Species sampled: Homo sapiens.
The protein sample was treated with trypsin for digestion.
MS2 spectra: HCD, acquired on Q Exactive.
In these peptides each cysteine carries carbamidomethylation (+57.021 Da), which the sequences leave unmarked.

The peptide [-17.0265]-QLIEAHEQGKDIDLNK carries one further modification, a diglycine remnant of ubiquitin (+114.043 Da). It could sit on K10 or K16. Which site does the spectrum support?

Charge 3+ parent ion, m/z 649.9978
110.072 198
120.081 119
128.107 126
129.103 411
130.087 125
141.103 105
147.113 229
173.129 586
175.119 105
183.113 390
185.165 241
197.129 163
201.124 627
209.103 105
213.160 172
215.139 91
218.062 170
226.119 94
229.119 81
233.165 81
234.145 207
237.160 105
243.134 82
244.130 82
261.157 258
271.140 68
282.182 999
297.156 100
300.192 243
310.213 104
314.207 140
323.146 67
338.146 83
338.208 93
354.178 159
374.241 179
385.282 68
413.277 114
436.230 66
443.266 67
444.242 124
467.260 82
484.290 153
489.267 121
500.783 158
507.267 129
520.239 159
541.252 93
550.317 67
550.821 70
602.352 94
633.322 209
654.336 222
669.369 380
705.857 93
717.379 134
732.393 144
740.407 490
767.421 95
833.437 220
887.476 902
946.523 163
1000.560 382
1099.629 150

Site = K10; peptide = [-17.0265]-QLIEAHEQGK[+114.0429]DIDLNK. Modification at K10 explains y1 at 147.113, y3 at 374.241 and y6 at 717.379; modification at K16 does not.

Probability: 99%
Fragment assignments:
147.113 y1
261.157 y2
374.241 y3
489.267 y4
602.352 y5
717.379 y6
705.857 y11++
338.208 b3
129.103 y1-H2O
130.087 y1-NH3
244.130 y2-NH3
197.129 a2
310.213 a3
110.072 imm. H